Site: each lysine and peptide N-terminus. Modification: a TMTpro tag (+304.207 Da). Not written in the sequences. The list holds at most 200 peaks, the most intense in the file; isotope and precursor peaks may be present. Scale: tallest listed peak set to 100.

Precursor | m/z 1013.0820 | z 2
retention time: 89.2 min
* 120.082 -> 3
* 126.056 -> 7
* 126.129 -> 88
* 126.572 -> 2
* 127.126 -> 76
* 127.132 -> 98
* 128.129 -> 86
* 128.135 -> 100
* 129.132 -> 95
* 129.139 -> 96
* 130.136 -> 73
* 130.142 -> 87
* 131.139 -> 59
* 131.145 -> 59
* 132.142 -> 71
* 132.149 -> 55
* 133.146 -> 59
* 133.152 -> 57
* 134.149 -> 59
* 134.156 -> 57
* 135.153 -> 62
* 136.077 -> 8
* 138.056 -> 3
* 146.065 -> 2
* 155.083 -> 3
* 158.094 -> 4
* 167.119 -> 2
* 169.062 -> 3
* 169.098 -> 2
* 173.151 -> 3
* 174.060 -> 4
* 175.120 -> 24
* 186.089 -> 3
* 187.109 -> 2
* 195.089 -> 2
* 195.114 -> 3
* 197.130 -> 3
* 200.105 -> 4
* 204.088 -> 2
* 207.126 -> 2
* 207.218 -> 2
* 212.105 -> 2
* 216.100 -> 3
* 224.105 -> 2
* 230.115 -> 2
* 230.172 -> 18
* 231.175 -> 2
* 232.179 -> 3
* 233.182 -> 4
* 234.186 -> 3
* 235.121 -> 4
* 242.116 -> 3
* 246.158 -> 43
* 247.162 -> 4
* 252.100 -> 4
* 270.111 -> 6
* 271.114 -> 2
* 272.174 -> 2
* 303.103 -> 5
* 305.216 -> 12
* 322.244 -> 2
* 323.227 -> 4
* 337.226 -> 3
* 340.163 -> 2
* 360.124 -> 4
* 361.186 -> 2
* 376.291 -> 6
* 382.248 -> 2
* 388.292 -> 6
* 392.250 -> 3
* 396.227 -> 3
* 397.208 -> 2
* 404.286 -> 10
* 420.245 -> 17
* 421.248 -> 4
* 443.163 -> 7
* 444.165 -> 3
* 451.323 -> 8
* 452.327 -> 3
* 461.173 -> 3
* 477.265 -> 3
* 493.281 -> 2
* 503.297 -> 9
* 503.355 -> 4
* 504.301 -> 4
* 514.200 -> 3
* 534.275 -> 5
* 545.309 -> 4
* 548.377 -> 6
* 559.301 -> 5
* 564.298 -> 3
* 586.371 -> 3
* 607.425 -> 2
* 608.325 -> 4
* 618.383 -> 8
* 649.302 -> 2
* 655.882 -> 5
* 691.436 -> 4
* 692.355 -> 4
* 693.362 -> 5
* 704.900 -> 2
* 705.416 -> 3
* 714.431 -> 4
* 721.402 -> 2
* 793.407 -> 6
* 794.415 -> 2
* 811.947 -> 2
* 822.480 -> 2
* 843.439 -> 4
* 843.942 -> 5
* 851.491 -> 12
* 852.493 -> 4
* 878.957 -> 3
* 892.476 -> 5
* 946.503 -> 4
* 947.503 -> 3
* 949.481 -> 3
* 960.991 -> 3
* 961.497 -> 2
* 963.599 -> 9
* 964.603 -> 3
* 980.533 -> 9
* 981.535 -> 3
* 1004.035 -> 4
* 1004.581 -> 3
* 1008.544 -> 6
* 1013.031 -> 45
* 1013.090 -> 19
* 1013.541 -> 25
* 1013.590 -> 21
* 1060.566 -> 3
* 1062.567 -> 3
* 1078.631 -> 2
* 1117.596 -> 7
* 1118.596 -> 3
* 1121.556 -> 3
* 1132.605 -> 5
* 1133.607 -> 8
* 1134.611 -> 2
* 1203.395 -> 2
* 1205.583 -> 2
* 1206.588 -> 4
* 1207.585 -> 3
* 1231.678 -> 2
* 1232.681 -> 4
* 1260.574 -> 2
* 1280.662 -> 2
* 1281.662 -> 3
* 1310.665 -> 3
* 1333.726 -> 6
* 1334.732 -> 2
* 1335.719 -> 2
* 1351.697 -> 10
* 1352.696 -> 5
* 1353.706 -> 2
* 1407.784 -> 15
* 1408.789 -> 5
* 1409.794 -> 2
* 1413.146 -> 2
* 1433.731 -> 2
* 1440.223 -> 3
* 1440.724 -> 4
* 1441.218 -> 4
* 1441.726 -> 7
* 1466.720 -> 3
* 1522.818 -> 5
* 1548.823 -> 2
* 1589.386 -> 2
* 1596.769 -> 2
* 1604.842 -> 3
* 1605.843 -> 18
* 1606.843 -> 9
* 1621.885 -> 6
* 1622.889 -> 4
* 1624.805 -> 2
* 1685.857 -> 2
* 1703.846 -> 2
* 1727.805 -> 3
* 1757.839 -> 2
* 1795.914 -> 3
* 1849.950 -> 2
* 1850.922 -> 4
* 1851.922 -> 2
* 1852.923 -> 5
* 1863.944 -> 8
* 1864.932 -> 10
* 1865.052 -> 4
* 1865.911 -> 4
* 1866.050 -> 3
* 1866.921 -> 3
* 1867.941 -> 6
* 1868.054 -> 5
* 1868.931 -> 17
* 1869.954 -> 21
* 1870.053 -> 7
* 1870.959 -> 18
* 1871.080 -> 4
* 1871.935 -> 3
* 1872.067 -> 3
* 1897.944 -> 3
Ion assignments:
  175.120 y1
  607.425 y2
  963.599 y5
  1078.631 y6
  1407.784 y9
  1522.818 y10
  1621.885 y11
  404.286 b1
  503.355 b2
  618.383 b3
  705.416 b4
  1062.567 b7
  158.094 y1-NH3
  376.291 a1
  1004.581 parent-NH3++
  1013.090 parent++
  305.216 intact tag
  126.129 reporter
  127.126 reporter
  127.132 reporter
  128.129 reporter
  128.135 reporter
  129.132 reporter
  129.139 reporter
  130.136 reporter
  130.142 reporter
  131.139 reporter
  131.145 reporter
  132.142 reporter
  132.149 reporter
  133.146 reporter
  133.152 reporter
  134.149 reporter
  134.156 reporter
  135.153 reporter
  964.603 y5 iso1
  1013.590 parent++ iso1
  1408.789 y9 iso1
  1409.794 y9 iso2
  1622.889 y11 iso1
Possible identities:
* VVDSIEDEVQKR (confidence 99%)
Modified residues: only the fixed ones | Molecular formula: C75[13C]14H151N19[15N]4O29 | Precursor mass error: +4.7 ppm | Intensity explained: 66% | Bond coverage: 8 of 11 | Precursor neutral mass: 2024.149 Da | Order taken from the database: I5-E6, E8-Q10

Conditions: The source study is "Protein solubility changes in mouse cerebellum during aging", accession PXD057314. Species sampled: Mus musculus. Sample conditions: run type: fraction series; material: cerebellum; fraction: 54. The proteins underwent trypsin digestion. Peptides were fragmented with HCD and the spectra were recorded on Orbitrap Exploris 480.